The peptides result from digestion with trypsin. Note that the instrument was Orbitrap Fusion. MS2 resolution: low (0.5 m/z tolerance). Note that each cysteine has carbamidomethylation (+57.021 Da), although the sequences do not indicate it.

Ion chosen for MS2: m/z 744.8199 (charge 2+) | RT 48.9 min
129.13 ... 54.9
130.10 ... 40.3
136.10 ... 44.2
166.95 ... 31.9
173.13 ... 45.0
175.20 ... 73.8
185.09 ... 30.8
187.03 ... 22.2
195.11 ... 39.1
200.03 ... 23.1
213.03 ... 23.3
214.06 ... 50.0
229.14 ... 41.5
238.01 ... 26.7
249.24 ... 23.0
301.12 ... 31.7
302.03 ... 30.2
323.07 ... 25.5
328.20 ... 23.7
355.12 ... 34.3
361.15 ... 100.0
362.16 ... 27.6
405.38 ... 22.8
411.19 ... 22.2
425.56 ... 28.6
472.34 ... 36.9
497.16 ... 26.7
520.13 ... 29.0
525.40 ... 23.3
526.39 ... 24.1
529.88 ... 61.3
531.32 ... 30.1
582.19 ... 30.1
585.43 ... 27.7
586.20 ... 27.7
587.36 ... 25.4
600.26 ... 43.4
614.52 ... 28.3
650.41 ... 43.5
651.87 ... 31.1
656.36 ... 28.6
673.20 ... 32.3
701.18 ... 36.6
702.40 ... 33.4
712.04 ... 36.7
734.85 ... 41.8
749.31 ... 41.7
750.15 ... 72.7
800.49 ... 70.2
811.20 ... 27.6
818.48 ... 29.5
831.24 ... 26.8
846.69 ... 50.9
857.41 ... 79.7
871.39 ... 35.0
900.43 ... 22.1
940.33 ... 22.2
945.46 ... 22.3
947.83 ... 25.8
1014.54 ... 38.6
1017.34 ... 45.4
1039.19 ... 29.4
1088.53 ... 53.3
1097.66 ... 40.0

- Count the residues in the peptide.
  The peptide is 12 residues long.

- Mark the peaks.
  {"y2": 361.15, "y6": 857.41, "y1": 175.20, "y8": 1088.53, "y7": 1017.34, "b2": 173.13, "b5": 472.34, "y9-18^2": 585.43, "y2+i": 362.16}

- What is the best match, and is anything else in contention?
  {"GDEVACPFHDWR": "99%"}

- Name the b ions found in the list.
  b2 and b5.

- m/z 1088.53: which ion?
  m/z 1088.53 is y8: the last 8 residues (ACPFHDWR), charge 1+.

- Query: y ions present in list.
  y1, y2, y6, y7 and y8.

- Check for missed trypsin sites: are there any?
  No missed cleavages.